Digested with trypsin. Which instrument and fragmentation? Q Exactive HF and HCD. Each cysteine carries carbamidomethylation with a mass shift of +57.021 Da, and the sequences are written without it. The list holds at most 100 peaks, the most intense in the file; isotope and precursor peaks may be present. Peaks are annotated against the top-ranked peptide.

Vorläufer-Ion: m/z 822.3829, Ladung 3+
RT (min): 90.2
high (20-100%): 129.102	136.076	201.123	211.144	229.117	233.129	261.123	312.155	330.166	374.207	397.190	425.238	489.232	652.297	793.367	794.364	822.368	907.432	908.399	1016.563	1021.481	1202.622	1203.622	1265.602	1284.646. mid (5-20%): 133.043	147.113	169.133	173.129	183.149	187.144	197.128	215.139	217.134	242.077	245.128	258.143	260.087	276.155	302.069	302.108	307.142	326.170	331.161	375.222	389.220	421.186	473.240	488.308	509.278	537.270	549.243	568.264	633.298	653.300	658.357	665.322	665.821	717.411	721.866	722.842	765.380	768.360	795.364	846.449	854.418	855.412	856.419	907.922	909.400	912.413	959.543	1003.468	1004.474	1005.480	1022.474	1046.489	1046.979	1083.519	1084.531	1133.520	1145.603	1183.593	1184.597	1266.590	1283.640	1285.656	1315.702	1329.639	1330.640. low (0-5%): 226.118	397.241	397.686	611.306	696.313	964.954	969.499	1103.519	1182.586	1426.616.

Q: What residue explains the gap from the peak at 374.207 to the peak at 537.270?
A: Observed difference: 163.063. Matching residue: tyrosine (Y). Residue mass: 163.063.

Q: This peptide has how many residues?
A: Residue count: 19.

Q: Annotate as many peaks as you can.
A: 129.102 y1-18; 133.043 immonium C(cam); 136.076 immonium Y; 147.113 y1; 233.129 a2; 261.123 b2; 307.142 y2; 326.170 int. IDP; 374.207 b3; 389.220 int. PYK; 397.190 y6^2; 421.186 y3; 473.240 int. PFID; 489.232 int. PLYD; 509.278 a4; 537.270 b4; 568.264 y4; 633.298 y10^2; 652.297 b5; 653.300 b5 iso1; 696.313 y5; 722.842 b11^2; 793.367 y6; 794.364 y6 iso1; 795.364 y6 iso2; 907.432 y14^2; 908.399 y7; 909.400 y7 iso1; 912.413 b7; 964.954 y15^2; 1003.468 y8-18; 1021.481 y8; 1046.489 y16^2; 1265.602 y10

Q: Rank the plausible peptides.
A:
1. YPLYDPYKCPFIDPQFNCK 99%